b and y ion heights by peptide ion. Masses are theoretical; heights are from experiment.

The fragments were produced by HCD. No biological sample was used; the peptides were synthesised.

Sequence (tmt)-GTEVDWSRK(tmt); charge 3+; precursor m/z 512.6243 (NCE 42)
266.692 3 y2²⁺
287.192 8 b1
310.208 5 y3²⁺
376.276 33 y1
388.239 13 b2
403.248 100 y4²⁺
460.761 3 y5²⁺
510.295 10 y6²⁺
517.282 48 b3
574.817 2 y7²⁺
580.799 5 b8²⁺
616.350 14 b4
619.409 1 y3
625.341 3 y8²⁺
731.377 66 b5
805.488 2 y4
920.515 2 y5
1004.489 2 b7

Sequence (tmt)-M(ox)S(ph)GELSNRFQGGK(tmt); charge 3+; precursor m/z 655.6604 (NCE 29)
376.276 13 y1
377.206 9 b1
383.226 4 y5²⁺
433.297 7 y2
461.277 6 y6²⁺
490.319 37 y3
518.298 16 y7²⁺
544.204 10 b2
561.815 30 y8²⁺
600.768 5 b8²⁺
618.357 90 y9²⁺
682.878 5 y10²⁺
711.389 100 y11²⁺
730.268 9 b4
765.446 16 y5
794.888 10 y12²⁺

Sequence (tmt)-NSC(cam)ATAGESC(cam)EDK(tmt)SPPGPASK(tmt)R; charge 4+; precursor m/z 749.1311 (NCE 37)
175.119 29 y1
344.213 29 b1
494.977 100 y10³⁺
519.817 71 y8²⁺
533.319 14 y11³⁺
591.276 14 b3
658.688 29 y14³⁺
662.313 29 b4
720.709 14 y16³⁺
741.961 29 y10²⁺
744.388 14 y17³⁺
763.361 29 b5
834.398 29 b6
891.419 14 b7
940.468 43 b21³⁺
978.446 29 b14²⁺
987.528 29 y14²⁺
1020.462 29 b8
1038.626 29 y8
1080.560 29 y16²⁺
1116.078 14 y17²⁺
1511.594 29 b12